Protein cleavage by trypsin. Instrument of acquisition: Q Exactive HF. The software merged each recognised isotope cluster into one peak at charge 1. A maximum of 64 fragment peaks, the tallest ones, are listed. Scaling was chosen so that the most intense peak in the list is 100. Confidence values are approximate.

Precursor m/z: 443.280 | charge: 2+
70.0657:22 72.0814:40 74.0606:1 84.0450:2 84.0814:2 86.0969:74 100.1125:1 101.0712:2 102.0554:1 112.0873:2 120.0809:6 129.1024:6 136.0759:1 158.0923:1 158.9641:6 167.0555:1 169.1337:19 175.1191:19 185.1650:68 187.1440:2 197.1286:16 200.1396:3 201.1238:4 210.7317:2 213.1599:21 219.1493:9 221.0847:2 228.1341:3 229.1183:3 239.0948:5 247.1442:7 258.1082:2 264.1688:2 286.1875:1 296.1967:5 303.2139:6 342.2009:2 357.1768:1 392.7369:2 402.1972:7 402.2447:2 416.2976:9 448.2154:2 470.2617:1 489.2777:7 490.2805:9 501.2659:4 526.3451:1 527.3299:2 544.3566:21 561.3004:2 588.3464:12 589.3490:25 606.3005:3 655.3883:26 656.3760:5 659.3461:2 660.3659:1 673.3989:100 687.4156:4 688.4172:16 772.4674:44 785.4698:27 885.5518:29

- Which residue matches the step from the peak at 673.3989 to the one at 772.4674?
  The gap amounts to 99.0685; the matching residue is valine (V) at residue mass 99.0684.

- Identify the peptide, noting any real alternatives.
  1. LVEQIKR (99%)

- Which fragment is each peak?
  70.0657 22 ?
72.0814 40 V immonium
74.0606 1 ?
84.0450 2 E-18 immonium
84.0814 2 K-17 immonium
86.0969 74 L/I immonium
100.1125 1 ?
101.0712 2 Q immonium
102.0554 1 E immonium
112.0873 2 R-17 immonium
120.0809 6 ?
129.1024 6 ?
136.0759 1 ?
158.0923 1 y1-17
158.9641 6 ?
167.0555 1 ?
169.1337 19 ?
175.1191 19 y1
185.1650 68 a2
187.1440 2 ?
197.1286 16 ?
200.1396 3 ?
201.1238 4 int(VE-28)
210.7317 2 ?
213.1599 21 b2
219.1493 9 ?
221.0847 2 ?
228.1341 3 ?
229.1183 3 int(VE)
239.0948 5 ?
247.1442 7 ?
258.1082 2 int(EQ)
264.1688 2 y4-17^2
286.1875 1 y2-17
296.1967 5 ?
303.2139 6 y2
342.2009 2 b3
357.1768 1 int(VEQ)
392.7369 2 ?
402.1972 7 ?
402.2447 2 ?
416.2976 9 y3
448.2154 2 ?
470.2617 1 b4
489.2777 7 ?
490.2805 9 ?
501.2659 4 ?
526.3451 1 y4-18
527.3299 2 y4-17
544.3566 21 y4
561.3004 2 ?
588.3464 12 ?
589.3490 25 ?
606.3005 3 ?
655.3883 26 y5-18
656.3760 5 y5-17
659.3461 2 ?
660.3659 1 ?
673.3989 100 y5
687.4156 4 ?
688.4172 16 ?
772.4674 44 y6
785.4698 27 ?
885.5518 29 precursor

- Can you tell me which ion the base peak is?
  For m/z 673.3989, the assignment is y5: the last 5 residues (EQIKR), charge 1+.

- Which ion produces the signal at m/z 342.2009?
  The peak at m/z 342.2009 comes from b3, that is, the first 3 residues (LVE), charge 1+.

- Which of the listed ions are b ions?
  b2, b3 and b4.

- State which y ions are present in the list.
  y1, y2, y3, y4, y5 and y6.